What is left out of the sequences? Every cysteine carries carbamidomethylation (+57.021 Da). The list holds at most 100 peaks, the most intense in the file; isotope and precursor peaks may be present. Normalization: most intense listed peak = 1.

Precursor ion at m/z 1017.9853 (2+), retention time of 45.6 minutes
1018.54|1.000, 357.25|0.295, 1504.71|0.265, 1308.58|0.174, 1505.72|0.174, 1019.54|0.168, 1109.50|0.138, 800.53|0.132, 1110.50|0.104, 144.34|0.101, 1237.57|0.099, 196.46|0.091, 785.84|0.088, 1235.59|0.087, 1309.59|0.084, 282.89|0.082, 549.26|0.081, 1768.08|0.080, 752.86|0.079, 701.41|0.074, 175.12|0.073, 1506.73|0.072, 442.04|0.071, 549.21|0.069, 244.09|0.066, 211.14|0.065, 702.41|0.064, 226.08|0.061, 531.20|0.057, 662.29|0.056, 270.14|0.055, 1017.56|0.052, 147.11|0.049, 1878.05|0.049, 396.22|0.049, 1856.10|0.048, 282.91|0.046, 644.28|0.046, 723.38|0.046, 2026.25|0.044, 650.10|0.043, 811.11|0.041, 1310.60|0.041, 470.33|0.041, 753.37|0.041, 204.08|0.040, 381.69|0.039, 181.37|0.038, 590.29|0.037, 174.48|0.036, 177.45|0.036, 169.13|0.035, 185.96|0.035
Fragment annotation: 175.12 y1 +R, 549.26 y5, 1109.50 y11, 1237.57 y12 +Q, 1308.58 y13 +A, 1504.71 y15 +PV, 752.86 y15^2, 270.14 b3-H2O, 396.22 internal PVAQ, 753.37 y15^2+i, 1110.50 y11+i, 1309.59 y13+i, 1310.60 y13+2i, 1505.72 y15+i, 1506.73 y15+2i
Candidate: SSLNEPVAQSTGTVDSSAER
Assignment confidence: very likely
Close rivals: none in contention
Mods: none
Formula: C81H135N25O36
Backbone bonds with an ion: 6 of 19
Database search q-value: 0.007
Source protein: Proline-serine-threonine phosphatase interacting protein 1a (PSTPIP1, A0A671XRG3)
Residues: 324-343
Taxon: Sparus aurata

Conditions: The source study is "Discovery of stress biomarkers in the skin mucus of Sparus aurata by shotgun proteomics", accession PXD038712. Derived from Sparus aurata. For digestion, trypsin was used. The mass spectrometer used for acquisition was Q Exactive.